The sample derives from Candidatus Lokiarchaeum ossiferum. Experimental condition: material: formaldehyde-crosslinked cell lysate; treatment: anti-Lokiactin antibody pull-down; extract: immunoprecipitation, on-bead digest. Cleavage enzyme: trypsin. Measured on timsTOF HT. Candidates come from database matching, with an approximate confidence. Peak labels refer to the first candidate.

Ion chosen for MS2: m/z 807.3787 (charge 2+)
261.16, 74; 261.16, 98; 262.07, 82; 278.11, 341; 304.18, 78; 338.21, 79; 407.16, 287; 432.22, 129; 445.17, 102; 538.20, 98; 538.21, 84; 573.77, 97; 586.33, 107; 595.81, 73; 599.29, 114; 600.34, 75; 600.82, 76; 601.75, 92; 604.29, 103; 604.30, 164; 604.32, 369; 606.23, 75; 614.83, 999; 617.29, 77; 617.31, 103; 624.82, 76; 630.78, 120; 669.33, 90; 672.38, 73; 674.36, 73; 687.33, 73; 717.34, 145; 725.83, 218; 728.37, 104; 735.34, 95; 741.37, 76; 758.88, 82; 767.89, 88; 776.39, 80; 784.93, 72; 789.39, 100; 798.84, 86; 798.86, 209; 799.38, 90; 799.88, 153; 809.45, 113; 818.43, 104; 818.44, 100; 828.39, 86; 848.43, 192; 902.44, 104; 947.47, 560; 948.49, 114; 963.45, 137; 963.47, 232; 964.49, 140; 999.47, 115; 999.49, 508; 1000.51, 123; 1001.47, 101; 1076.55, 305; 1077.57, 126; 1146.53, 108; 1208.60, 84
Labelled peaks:
ion	m/z
y6	735.34
y7 +I	848.43
y8 +D	963.47
y9 +L	1076.55
y10^2 +M	604.30
y12^2 +NE	725.83
b2 +YN	278.11
b3 +E	407.16
b4 +M	538.20
y6-18	717.34
parent-17^2	798.86
Top hit: YNEMLDIDETDKK, 99%
Modified residues: none
Calculated mass: 1612.7291 Da
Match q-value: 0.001
Measured neutral mass: 1612.743 Da
Stretches of unproven order: D8-K13